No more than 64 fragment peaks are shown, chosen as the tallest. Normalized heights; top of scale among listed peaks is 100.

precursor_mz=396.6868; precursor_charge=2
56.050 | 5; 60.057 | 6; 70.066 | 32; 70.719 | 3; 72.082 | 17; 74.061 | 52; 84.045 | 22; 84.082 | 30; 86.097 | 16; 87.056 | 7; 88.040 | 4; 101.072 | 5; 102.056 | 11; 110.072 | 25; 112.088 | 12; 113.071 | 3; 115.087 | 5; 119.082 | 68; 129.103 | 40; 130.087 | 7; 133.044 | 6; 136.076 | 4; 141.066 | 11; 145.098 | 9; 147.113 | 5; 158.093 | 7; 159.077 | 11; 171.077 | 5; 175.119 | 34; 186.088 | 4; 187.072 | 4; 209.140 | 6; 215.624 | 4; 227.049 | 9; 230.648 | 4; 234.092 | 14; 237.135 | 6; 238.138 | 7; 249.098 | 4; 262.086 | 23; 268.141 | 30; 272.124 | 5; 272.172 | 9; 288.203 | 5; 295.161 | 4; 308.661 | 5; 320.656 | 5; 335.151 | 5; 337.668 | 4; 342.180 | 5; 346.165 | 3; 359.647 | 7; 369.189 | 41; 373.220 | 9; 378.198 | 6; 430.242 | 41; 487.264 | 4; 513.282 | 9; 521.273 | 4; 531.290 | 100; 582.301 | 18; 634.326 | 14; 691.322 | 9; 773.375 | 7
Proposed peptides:
1) TC(cam)TGPTR: 95%
Calculated monoisotopic mass: 791.3596 Da | Explained intensity: 39% | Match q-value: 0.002 | Measured neutral mass: 791.359 Da
Fragment annotation: {"175.119": "y1", "373.220": "y3", "430.242": "y4", "215.624": "y4++", "531.290": "y5", "691.322": "y6", "346.165": "y6++", "262.086": "b2", "158.093": "y1-NH3", "513.282": "y5-H2O", "74.061": "a1", "234.092": "a2", "70.066": "P immonium", "112.088": "R-NH3 immonium", "133.044": "C(cam) immonium"}

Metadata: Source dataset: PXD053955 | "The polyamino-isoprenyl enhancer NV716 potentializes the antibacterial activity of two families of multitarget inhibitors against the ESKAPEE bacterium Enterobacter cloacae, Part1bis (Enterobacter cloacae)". Source organism: Enterobacter cloacae. Sample details: strain: ATCC 23355; material: cell lysate; extract: streptavidin enrichment of click-labelled proteins. The protease here was trypsin. Spectra from Q Exactive Plus. Fragment peaks have been charge-reduced to 1+ wherever their charge could be determined.